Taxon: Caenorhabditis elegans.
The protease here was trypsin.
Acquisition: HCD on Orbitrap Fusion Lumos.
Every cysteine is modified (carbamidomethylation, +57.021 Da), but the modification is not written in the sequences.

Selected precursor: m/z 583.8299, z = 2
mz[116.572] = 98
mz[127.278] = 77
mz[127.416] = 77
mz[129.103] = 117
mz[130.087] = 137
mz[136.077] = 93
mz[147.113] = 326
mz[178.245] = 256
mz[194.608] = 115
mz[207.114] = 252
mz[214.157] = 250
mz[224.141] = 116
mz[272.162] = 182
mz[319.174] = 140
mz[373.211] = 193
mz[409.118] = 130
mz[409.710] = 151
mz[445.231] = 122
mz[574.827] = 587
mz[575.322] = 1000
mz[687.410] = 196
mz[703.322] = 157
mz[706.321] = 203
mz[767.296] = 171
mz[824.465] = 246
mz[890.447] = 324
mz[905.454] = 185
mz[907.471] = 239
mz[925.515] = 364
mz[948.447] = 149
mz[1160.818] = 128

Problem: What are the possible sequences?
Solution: QLTHNEIALK
Estimated confidence: very high

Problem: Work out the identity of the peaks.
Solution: 147.113 (y(1)); 687.410 (y(6)); 824.465 (y(7)); 925.515 (y(8)); 907.471 (b(8)); 129.103 (y(1)-H2O); 130.087 (y(1)-NH3); 224.141 (b(2)-H2O); 706.321 (b(6)-NH3); 409.710 (b(7)-H2O++); 890.447 (b(8)-NH3); 445.231 (b(8)-H2O++); 214.157 (a(2)); 574.827 (parent-H2O++); 575.322 (parent-NH3++)